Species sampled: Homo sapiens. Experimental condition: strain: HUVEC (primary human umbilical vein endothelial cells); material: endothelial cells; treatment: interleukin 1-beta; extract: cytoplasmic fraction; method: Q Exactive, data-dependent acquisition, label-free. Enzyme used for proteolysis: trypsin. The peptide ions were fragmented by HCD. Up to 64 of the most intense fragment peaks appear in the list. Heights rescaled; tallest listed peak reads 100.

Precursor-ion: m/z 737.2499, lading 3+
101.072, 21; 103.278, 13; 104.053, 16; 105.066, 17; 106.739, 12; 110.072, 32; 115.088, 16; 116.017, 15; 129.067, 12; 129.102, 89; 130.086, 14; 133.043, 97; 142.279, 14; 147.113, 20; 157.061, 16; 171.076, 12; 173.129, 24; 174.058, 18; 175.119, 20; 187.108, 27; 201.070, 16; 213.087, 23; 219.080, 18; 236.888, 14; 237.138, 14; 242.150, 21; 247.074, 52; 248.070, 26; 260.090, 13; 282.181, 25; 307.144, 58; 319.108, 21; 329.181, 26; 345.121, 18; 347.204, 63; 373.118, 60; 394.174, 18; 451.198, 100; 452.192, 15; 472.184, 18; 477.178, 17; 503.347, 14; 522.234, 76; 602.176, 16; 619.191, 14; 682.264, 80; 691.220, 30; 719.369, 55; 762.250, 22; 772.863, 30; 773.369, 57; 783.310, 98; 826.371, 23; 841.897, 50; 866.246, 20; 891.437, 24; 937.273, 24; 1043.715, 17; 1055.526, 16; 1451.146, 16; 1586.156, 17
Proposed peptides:
1) MDPN[Deamidated]C[Carbamidomethyl]SC[Carbamidomethyl]AAGDSC[Carbamidomethyl]TC[Carbamidomethyl]AGSC[Carbamidomethyl]K (very strong, 99%)
Modifications: deamidation on N4, carbamidomethylation on C5, carbamidomethylation on C7, carbamidomethylation on C13, carbamidomethylation on C15 and carbamidomethylation on C19; Error: -1.4 ppm; Backbone bonds with an ion: 12 of 19; Neutral mass: 2208.728 Da; Order not shown by the fragments: M1-D2, P3-C5, S6-C7, A9-S12
Marked peaks: y1 (147.113), y2 (307.144), y3 (394.174), y4 (451.198), y5 (522.234), y6 (682.264), y7 (783.310), y8++ (472.184), b2 (247.074), b5 (619.191), b7 (866.246), b8 (937.273), y1-H2O (129.102), y1-NH3 (130.086), a2 (219.080), internal GDS (260.090), internal SC[Carbamidomethyl]A (319.108), internal PN[Deamidated]C[Carbamidomethyl] (373.118), internal PN[Deamidated]C[Carbamidomethyl]SC[Carbamidomethyl]A (691.220), M immonium (104.053), C(cam) immonium (133.043)